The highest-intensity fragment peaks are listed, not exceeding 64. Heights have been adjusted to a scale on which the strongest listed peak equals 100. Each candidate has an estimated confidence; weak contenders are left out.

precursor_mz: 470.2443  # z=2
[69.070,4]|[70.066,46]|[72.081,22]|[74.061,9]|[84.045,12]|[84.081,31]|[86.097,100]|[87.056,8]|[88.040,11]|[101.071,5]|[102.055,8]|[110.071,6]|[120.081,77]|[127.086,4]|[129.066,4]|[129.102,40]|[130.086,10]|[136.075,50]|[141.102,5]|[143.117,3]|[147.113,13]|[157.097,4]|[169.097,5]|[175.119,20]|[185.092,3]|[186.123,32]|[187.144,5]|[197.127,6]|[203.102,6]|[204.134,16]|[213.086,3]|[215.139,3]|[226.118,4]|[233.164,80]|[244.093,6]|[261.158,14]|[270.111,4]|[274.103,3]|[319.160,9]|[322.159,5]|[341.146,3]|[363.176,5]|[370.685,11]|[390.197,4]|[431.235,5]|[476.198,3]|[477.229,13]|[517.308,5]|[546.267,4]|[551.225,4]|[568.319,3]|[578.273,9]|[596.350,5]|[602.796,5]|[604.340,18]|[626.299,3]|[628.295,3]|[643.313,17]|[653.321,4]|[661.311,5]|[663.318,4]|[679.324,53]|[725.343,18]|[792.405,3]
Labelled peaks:
86.10  L/I immonium
233.16  a_2
120.08  F immonium
679.32  y_7
129.10  y_1-18
186.12  y_2-18
84.08  K-17 immonium
204.13  y_2
261.16  b_2
477.23  y_5
147.11  y_1
88.04  D immonium
130.09  y_1-17
74.06  T immonium
578.27  y_6
319.16  y_3
197.13  IT-18 internal
203.10  TT internal
244.09  ADG internal
661.31  y_7-18
187.14  IT-28 internal
390.20  y_4
215.14  IT internal
792.41  y_8
185.09  TT-18 internal
274.10  SAD internal
Best match: FITTSADGK
Estimated probability: 99%
Modifications: none
Theoretical neutral mass: 938.4709 Da
Mass error: +3.3 ppm
Matched intensity: 62%
Cleavages seen: 8 of 8
Species: Saccharomyces cerevisiae
Stretches of unproven order: none

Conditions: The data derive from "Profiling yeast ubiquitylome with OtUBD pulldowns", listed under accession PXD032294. The sample is from Saccharomyces cerevisiae. Experimental condition: material: whole cell lysate, affinity pulldown eluate; medium: YPD; time: mid-exponential phase. Enzyme used for proteolysis: trypsin. Note that the instrument was Q Exactive.